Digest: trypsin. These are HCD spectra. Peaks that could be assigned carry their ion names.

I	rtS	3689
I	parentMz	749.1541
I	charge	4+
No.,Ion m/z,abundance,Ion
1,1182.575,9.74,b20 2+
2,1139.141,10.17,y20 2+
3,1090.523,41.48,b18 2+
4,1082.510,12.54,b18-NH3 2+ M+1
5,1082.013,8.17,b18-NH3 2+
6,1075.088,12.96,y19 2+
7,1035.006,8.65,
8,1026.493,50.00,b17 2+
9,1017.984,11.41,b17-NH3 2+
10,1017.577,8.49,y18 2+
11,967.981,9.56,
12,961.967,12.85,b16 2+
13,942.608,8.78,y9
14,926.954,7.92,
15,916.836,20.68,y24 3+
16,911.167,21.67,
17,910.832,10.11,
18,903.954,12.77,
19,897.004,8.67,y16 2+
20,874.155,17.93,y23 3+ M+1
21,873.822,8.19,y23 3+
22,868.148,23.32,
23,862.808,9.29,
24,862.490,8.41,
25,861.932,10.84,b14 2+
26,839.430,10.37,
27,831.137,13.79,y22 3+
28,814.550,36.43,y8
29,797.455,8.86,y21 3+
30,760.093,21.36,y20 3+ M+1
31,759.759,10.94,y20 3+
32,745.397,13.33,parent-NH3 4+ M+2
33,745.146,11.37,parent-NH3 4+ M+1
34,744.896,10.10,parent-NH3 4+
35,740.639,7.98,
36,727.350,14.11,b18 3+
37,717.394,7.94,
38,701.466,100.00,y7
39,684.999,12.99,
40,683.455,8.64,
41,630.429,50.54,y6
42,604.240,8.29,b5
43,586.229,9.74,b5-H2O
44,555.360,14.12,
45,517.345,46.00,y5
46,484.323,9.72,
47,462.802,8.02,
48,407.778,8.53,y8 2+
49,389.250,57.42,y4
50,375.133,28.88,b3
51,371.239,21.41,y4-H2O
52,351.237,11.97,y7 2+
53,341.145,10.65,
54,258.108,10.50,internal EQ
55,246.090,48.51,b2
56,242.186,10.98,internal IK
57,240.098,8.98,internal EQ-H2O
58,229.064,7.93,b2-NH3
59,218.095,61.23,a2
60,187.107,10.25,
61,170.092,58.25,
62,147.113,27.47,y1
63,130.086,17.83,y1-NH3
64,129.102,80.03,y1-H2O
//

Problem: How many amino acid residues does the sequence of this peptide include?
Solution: Residues: 26.

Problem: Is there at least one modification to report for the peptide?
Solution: No reportable modification.

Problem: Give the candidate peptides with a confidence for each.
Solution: NMEQTIKDLQHRLDEAEQIALKGGKK [0.99]

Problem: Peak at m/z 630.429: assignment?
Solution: At m/z 630.429 the ion is y6, which denotes the last 6 residues (LKGGKK), charge 1+.

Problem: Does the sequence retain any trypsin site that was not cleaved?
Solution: 4 skipped, after K7, R12, K22 and K25.

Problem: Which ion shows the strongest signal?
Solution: mz=701.466; ion=y7; description=the last 7 residues (ALKGGKK), charge 1+

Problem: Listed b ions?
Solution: b2, b3, b5, b14, b16, b17, b18 and b20.